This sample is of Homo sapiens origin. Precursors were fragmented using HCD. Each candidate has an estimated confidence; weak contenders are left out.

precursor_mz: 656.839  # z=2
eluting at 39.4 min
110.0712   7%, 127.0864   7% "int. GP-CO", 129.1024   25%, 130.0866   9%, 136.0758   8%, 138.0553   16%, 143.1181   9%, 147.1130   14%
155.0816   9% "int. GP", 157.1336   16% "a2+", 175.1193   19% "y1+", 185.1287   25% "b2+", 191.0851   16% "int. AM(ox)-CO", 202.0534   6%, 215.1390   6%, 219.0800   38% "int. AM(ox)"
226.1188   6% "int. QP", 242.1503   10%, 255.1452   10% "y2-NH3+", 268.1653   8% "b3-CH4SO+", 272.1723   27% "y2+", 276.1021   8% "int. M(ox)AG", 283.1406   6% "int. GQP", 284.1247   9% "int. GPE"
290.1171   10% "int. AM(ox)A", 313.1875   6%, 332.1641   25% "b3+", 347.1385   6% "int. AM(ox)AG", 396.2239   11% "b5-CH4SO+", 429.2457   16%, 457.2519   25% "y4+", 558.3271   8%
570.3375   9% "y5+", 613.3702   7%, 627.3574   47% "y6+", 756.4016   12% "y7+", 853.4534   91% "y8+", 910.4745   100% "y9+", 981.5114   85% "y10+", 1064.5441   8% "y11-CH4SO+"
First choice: IAM(ox)AGPEGLGQPR
Certainty: 99%
Theoretical neutral mass: 1311.6605 Da
Intensity explained: 81%
Taxon: Homo sapiens
Precursor neutral mass: 1311.663 Da
Order not fixed by the main ion series: I1-A2, G10-Q11